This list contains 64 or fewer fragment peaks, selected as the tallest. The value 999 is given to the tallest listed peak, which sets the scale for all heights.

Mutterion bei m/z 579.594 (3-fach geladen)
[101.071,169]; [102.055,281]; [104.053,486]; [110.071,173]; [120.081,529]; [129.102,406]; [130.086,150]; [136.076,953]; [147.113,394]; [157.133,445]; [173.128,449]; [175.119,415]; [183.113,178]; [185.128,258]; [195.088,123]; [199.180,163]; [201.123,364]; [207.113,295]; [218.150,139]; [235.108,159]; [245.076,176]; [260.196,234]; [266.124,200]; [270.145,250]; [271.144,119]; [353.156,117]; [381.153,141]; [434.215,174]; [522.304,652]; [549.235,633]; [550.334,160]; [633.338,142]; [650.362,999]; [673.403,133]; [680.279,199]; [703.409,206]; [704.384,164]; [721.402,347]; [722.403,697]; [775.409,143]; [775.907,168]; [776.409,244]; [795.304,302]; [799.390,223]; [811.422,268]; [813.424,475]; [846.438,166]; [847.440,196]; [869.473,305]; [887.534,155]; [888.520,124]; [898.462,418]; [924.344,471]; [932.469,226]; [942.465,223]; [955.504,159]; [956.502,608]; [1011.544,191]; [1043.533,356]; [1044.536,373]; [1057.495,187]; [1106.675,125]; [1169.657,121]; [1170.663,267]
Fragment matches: 175.119 y1, 522.304 y4, 650.362 y5, 813.424 y6, 942.465 y7, 1057.495 y8, 195.088 b2, 266.124 b3, 434.215 b5, 549.235 b6, 680.279 b7, 795.304 b8, 924.344 b9, 633.338 y5-NH3, 101.071 Imm-Q, 102.055 Imm-E, 104.053 Imm-M, 110.071 Imm-H, 120.081 Imm-F, 136.076 Imm-Y
Proposed sequence: HGAPADMDEYQSFLR, probability 99%
Mods: none
Formula: C75H109N21O25S
Matched intensity: 41%
Measured neutral mass: 1735.760 Da

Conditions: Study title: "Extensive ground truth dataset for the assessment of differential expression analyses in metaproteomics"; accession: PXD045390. Proteins were cut into peptides with trypsin. MS2 spectra: HCD, acquired on Orbitrap Exploris 480.